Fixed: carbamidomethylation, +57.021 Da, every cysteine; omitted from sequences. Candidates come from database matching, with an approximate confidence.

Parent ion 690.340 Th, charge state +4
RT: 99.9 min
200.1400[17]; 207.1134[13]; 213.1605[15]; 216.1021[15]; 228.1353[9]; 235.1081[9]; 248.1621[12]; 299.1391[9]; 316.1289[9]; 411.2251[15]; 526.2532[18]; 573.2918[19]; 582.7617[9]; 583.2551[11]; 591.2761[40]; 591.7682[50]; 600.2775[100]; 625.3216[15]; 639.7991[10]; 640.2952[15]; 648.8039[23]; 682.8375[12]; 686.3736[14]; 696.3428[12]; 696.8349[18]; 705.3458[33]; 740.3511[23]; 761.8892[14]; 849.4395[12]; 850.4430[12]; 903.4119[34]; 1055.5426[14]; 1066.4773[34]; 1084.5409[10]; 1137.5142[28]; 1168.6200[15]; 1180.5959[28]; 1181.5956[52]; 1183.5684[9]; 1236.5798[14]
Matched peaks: 248.1621 = y2 +TK, 411.2251 = y3 +Y, 526.2532 = y4 +D, 625.3216 = y5 +V, 740.3511 = y6 +D, 903.4119 = y7 +Y, 1066.4773 = y8 +Y, 1137.5142 = y9 +A, 1236.5798 = y10 +V, 600.2775 = b10^2, 648.8039 = b11^2 +P, 705.3458 = b12^2 +L, 761.8892 = b13^2 +I, 235.1081 = b4-17^2, 591.2761 = b10-18^2, 591.7682 = b10-17^2, 639.7991 = b11-18^2, 640.2952 = b11-17^2, 696.3428 = b12-18^2, 696.8349 = b12-17^2, 200.1400 = internal-NI-28, 213.1605 = internal-IV, 228.1353 = internal-NI
Assignment: QKDNIHDFSNPLIVAYYDVDYTK
How sure: 0.99
Alternatives: none in contention
Chemical formula: C126H184N30O40 | Share of listed intensity explained: 68% | Backbone bonds with an ion: 12 of 22 | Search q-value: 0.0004 | Taxon: Bombyx mori | Order taken from the database: Q1-N10, T22-K23

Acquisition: The sample was prepared from Bombyx mori. Recorded for this sample: material: whole animal; time: pupa, day 3 post-pupation; stage: pupa. Protein digestion was performed with trypsin. Precursors were fragmented using HCD; instrument: Orbitrap Exploris 480.